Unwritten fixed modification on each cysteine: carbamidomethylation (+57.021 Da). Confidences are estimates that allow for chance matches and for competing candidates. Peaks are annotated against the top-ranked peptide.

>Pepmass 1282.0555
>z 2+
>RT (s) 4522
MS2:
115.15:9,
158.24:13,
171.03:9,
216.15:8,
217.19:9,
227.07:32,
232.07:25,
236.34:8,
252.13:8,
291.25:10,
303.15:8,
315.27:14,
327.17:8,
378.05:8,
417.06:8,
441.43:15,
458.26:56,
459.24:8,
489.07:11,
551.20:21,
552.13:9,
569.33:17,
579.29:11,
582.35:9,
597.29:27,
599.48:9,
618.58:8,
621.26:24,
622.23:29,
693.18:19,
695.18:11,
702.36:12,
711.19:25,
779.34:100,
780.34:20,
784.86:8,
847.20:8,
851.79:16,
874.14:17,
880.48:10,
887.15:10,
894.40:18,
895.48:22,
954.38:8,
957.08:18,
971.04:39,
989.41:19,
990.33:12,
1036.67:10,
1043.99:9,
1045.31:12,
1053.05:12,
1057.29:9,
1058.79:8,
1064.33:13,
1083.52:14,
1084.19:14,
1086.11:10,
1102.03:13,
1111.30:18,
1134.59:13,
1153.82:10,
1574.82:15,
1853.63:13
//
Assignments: 232.07 [y2]; 458.26 [y4]; 621.26 [y5]; 779.34 [y7]; 894.40 [y8]; 1574.82 [y14]; 217.19 [b2]; 597.29 [b5]; 711.19 [b6]; 874.14 [b7]; 989.41 [b8]; 1102.03 [b19²⁺]; 327.17 [b3-H2O]; 579.29 [b5-H2O]; 693.18 [b6-H2O]; 971.04 [b8-H2O]; 569.33 [a5]; 459.24 [y4 M+1]; 780.34 [y7 M+1]; 990.33 [b8 M+1]
Rank 1: ESQDHNYDFFVTSVDGTYPEGR
P(correct): 99%
PTMs: none; Theoretical neutral mass: 2562.0935 Da; Error: +1.1 ppm; Explained intensity: 47%; Cleavages seen: 11 of 21; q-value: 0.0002; Measured neutral mass: 2562.096 Da

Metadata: The study covers Rhizobium sp. Leaf68 and Sphingomonas sp. Leaf257. Digestion: trypsin. Spectra were acquired by HCD fragmentation; the instrument was Orbitrap Fusion. Low-resolution MS/MS; allow 0.5 m/z on fragment masses.